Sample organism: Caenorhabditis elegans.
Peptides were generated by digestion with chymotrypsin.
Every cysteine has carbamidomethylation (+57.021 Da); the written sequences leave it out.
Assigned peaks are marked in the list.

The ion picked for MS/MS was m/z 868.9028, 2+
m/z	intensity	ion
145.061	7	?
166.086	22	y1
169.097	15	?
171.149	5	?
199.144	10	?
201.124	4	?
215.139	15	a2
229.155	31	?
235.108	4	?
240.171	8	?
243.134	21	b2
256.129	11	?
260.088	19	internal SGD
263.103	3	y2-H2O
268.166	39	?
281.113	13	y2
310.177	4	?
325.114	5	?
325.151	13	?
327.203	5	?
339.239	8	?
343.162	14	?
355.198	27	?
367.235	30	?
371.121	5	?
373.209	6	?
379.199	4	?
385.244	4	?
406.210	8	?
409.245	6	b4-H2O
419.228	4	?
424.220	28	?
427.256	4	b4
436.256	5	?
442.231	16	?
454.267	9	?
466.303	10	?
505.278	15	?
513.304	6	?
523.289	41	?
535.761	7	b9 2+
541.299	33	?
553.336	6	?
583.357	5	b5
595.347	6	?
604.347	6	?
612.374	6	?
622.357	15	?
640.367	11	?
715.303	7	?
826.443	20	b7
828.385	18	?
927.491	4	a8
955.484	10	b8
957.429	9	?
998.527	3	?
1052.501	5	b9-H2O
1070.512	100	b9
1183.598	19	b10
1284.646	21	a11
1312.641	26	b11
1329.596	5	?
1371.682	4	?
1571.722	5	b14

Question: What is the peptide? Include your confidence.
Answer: LEIARQDEDLESGDF 99%

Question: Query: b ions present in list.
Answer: b2, b4, b5, b7, b8, b9, b10, b11 and b14.

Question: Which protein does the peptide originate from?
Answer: Methyltransferase BUD23 (C27F2.4, Q18257), residues 88 to 102.